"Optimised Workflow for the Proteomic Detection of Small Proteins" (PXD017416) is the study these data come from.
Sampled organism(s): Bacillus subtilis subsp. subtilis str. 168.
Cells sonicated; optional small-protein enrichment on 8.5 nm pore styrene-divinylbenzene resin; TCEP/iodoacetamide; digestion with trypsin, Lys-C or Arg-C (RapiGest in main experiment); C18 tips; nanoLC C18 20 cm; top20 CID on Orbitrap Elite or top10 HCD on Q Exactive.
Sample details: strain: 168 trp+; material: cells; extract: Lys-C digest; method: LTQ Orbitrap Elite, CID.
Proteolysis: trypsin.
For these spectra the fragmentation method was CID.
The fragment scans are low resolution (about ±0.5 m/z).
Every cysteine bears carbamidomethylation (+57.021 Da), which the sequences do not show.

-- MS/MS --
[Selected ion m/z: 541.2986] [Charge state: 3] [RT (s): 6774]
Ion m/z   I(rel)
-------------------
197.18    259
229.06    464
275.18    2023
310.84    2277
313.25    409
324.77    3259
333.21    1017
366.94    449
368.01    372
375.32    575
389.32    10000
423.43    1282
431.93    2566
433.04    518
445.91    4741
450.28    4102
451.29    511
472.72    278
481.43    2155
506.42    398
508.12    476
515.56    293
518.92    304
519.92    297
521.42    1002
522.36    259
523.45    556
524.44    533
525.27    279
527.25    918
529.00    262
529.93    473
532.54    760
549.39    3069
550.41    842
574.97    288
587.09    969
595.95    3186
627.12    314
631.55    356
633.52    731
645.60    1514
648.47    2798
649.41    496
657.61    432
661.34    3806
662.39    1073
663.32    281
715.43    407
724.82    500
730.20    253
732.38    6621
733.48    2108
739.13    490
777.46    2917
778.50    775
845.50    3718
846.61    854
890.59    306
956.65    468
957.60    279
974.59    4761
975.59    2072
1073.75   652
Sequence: (carb)-LRHVVEIANDVWK (probable, 85%)
Calculated monoisotopic mass: 1620.8736 Da; Backbone bonds with an ion: 9 of 12; From protein: Uncharacterized protein YxjG (yxjG, P42318); Observed mass: 1620.874 Da; Order not shown by the fragments: L1-R2, N9-D10, W12-K13
Assigned peaks:
333.21	y2
661.34	y5
732.38	y6
366.94	y6++
845.50	y7
423.43	y7++
974.59	y8
313.25	b2
450.28	b3
549.39	b4
275.18	b4++
648.47	b5
324.77	b5++
777.46	b6
389.32	b6++
890.59	b7
445.91	b7++
481.43	b8++
595.95	b10++
645.60	b11++
521.42	a4
587.09	y10++ or b10-H2O++
451.29	b3 isotope
550.41	b4 isotope
649.41	b5 isotope
662.39	y5 isotope
778.50	b6 isotope
846.61	y7 isotope
975.59	y8 isotope